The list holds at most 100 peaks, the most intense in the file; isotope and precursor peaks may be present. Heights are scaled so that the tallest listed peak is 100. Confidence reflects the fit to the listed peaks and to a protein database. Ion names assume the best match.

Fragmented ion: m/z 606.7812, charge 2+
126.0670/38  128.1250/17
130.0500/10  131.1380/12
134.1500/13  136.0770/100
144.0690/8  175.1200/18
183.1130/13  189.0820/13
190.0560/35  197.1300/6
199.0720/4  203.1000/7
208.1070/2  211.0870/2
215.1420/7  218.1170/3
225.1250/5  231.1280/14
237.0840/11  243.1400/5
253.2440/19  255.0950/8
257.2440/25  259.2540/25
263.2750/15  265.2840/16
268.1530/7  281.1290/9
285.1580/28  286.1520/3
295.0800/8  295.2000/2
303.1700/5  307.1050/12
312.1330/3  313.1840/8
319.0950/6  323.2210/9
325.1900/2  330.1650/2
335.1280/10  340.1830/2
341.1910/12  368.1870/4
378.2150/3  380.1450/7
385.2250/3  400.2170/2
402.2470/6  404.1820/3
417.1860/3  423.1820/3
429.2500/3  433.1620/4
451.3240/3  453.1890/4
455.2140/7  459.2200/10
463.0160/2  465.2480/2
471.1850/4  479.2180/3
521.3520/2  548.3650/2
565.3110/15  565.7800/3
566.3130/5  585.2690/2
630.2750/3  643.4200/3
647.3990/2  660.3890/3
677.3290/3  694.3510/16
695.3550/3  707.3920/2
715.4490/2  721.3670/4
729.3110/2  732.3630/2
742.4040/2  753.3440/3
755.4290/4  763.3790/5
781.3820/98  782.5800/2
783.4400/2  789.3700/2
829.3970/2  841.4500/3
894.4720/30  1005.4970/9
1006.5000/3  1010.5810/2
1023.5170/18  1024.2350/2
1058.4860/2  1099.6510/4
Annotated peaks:
  175.1200 y1 +R
  402.2470 y3 +VQ
  565.3110 y4 +Y
  694.3510 y5 +E
  781.3820 y6 +S
  894.4720 y7 +L
  1023.5170 y8 +E
  190.0560 b1 +[+42.0106]-M[+15.9949]
  319.0950 b2 +E
  286.1520 y2-NH3
  385.2250 y3-NH3
  677.3290 y5-NH3
  763.3790 y6-H2O
  1005.4970 y8-H2O
  455.2140 b4-CH4SO
  404.1820 a3
  330.1650 internal ELS
  380.1450 internal SEY
  479.2180 internal SEYV
  136.0770 immonium Y
  128.1250 tag reporter
  131.1380 tag reporter
  134.1500 tag reporter
  566.3130 y4 M+1
  695.3550 y5 M+1
  1006.5000 y8-H2O M+1
Proposed sequence: [+42.0106]-M[+15.9949]ELSEYVQR
Estimated probability: 0.99
Modifications: acetylation on the N-terminus and oxidation on M1
Molecular formula: C51H81N13O19S
Theoretical neutral mass: 1211.5492 Da
Bond coverage: 7 of 8
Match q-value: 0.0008
Protein match: COMM domain-containing protein 3 (LOC100754672, A0A3L7I2B0)
Residues: 1-9
Neutral mass: 1211.548 Da
Stretches of unproven order: V7-Q8

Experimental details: Sample species: Cricetulus griseus. Recorded for this sample: run type: fraction series; strain: CHO-K1 GS; material: cells; extract: tryptic peptides, high pH reversed-phase fraction; fraction: fraction 1. The proteins underwent trypsin digestion. The instrument was timsTOF Pro.